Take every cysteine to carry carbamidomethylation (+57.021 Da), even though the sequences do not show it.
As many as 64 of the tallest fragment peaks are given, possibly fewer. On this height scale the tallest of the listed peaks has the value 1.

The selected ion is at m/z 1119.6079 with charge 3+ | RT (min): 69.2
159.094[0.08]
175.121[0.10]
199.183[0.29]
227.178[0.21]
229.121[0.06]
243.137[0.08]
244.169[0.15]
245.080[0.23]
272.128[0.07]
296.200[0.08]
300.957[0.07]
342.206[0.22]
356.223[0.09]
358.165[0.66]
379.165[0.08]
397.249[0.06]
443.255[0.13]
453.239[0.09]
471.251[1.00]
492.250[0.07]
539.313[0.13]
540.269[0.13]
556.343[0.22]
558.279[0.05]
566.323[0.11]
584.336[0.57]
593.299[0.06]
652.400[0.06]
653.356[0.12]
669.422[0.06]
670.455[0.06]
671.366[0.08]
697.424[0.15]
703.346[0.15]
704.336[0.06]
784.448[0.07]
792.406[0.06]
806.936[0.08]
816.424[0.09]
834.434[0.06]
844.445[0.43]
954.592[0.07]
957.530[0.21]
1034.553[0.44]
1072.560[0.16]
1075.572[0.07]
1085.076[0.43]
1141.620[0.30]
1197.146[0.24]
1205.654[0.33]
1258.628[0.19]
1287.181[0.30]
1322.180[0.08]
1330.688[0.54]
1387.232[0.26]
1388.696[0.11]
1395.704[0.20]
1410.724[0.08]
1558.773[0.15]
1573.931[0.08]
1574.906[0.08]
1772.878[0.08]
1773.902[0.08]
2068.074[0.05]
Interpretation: LIDELLSYQITPVVTLYHWDIPQALMER (prob. 0.99)
PTMs: none
Calculated mass: 3355.7526 Da
Error: +14.7 ppm
Intensity explained: 82%
Backbone bonds with an ion: 18 of 27
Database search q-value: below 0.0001
Protein match: Glycoside hydrolase family 1 protein (CKN69_05800, A0A2R8A347)
Residues: 107-134
Taxon: Carnobacterium divergens
Observed mass: 3355.802 Da
Peak assignments: 159.094 -> imm W | 175.121 -> y1 | 199.183 -> a2 | 227.178 -> b2 | 229.121 -> internal-ID | 243.137 -> internal-EL | 245.080 -> internal-DE | 296.200 -> internal-PVV | 342.206 -> b3 | 356.223 -> internal-ELL | 358.165 -> internal-IDE | 379.165 -> internal-SYQ | 397.249 -> internal-TPVV | 443.255 -> a4 | 453.239 -> b4-H2O | 471.251 -> b4 | 492.250 -> internal-LSYQ | 556.343 -> a5 | 566.323 -> b5-H2O | 584.336 -> b5 | 669.422 -> a6 | 697.424 -> b6 | 784.448 -> b7 | 844.445 -> y7 | 957.530 -> y8 | 1034.553 -> y17(2+) | 1072.560 -> y9 | 1075.572 -> b9 | 1085.076 -> y18(2+) | 1141.620 -> y19(2+) | 1197.146 -> y20-NH3(2+) | 1205.654 -> y20(2+) | 1258.628 -> y10 | 1287.181 -> y21(2+) | 1322.180 -> y22-NH3(2+) | 1330.688 -> y22(2+) | 1387.232 -> y23(2+) | 1395.704 -> y11 | 1558.773 -> y12 | 1772.878 -> y14 | 2068.074 -> y17

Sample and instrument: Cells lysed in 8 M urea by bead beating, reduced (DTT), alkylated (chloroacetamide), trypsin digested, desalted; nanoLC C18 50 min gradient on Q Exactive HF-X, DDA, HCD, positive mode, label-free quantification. Sample conditions: material: bacterial cells; medium: meat simulation medium; time: exponential growth phase. Digestion protease: trypsin. The measurements used Q Exactive HF-X as the mass spectrometer and HCD for fragmentation.